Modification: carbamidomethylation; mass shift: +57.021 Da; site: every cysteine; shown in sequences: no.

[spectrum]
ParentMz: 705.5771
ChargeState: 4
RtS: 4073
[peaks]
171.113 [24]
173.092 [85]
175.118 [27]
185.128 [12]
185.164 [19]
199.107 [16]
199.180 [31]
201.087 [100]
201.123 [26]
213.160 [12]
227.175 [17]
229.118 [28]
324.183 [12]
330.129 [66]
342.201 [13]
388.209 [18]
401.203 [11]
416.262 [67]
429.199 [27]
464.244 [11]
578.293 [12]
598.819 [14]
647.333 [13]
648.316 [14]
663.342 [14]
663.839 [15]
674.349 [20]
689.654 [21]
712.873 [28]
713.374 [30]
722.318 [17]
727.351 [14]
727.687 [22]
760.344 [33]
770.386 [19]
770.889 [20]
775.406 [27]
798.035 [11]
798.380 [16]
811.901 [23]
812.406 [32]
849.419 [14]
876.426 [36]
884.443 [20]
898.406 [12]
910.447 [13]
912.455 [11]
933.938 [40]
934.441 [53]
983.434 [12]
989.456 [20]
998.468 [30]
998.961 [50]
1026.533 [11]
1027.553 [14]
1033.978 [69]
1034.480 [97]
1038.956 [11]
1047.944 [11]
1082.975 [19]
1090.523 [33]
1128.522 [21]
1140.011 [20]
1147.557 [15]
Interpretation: AEEVILAEDET[+79.9663]DVEQRHPFDGALR [0.99]
Elemental formula: C117H184N33O46P
Precursor error: -0.6 ppm
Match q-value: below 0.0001
Protein's organism: Mus musculus
Fragment ions: 175.12 [y1] | 416.26 [y4] | 775.41 [y7] | 388.21 [y7++] | 912.46 [y8] | 598.82 [y10++] | 663.34 [y11++] | 712.87 [y12++] | 770.39 [y13++] | 1082.98 [y18++] | 722.32 [y18+++] | 201.09 [b2] | 330.13 [b3] | 429.20 [b4] | 811.90 [y14-H3PO4++] | 876.43 [y15-H3PO4++] | 933.94 [y16-H3PO4++] | 998.47 [y17-H3PO4++] | 1033.98 [y18-H3PO4++] | 1090.52 [y19-H3PO4++] | 173.09 [a2] | 401.20 [a4] | 185.13 [internal LA] | 185.16 [internal VI-CO] | 199.18 [internal IL-CO] | 201.12 [internal EV-CO] | 213.16 [internal VI] | 227.18 [internal IL] | 229.12 [internal EV] | 342.20 [internal EVI] | 663.84 [y11++ iso1] | 713.37 [y12++ iso1] | 770.89 [y13++ iso1] | 812.41 [y14-H3PO4++ iso1] | 934.44 [y16-H3PO4++ iso1] | 998.96 [y17-H3PO4++ iso1] | 1034.48 [y18-H3PO4++ iso1]

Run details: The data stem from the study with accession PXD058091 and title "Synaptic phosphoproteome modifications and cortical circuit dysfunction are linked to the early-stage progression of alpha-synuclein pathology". Biological source: Mus musculus. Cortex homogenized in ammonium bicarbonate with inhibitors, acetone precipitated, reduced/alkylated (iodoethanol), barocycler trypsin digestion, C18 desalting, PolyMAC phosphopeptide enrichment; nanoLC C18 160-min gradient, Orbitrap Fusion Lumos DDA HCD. Sample conditions: strain: C57; material: sensorimotor cortex homogenate; treatment: alpha-synuclein preformed fibrils; time: 3 months post-injection; extract: phosphopeptide enrichment (PolyMAC). Digestion: trypsin. For these measurements the instrument was Orbitrap Fusion Lumos and fragmentation was done by HCD.